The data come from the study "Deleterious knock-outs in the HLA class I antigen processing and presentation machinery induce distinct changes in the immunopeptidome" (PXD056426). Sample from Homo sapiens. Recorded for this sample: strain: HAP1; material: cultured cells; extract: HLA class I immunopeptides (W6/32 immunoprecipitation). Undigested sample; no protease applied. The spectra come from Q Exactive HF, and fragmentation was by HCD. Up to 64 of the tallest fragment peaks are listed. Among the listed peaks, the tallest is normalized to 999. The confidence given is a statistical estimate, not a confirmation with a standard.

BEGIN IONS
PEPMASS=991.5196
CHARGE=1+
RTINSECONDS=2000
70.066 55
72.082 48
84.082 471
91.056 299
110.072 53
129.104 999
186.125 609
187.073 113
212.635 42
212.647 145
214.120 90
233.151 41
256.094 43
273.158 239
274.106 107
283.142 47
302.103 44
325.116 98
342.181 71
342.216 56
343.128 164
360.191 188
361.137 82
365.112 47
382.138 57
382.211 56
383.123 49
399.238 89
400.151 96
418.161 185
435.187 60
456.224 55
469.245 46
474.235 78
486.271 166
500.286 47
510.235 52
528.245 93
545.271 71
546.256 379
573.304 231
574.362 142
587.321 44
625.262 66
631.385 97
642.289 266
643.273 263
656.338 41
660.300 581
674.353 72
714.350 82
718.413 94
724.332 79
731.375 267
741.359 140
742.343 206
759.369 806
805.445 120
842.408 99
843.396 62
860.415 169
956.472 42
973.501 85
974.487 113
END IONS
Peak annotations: y2 (233.151), y5 (574.362), y6 (631.385), y7 (718.413), y8 (805.445), b2 (187.073), b3 (274.106), b4 (361.137), b5 (418.161), b6 (546.256), b7 (660.300), b8 (759.369), b9 (860.415), b5-H2O (400.151), b6-H2O (528.245), b7-H2O (642.289), b7-NH3 (643.273), b8-H2O (741.359), b8-NH3 (742.343), b9-H2O (842.408), b9-NH3 (843.396), a8 (731.375), precursor-H2O (973.501), precursor-NH3 (974.487), GK internal (186.125), NV internal (214.120), SGK internal (273.158), KNV internal (342.216), SSGK internal (360.191), GKNV internal (399.238), Imm-V (72.082), Imm-K-NH3 (84.082)
Best hit: GESSGKNVTL (confident, 99%)
Mods: none; Calculated monoisotopic mass: 990.4982 Da; Error: +14.3 ppm; Backbone bonds with an ion: 8 of 9; From protein: Large ribosomal subunit protein uL4 (RPL4, P36578); Location: 15-24; Organism: Homo sapiens; Measured neutral mass: 990.512 Da; Order taken from the database: G1-E2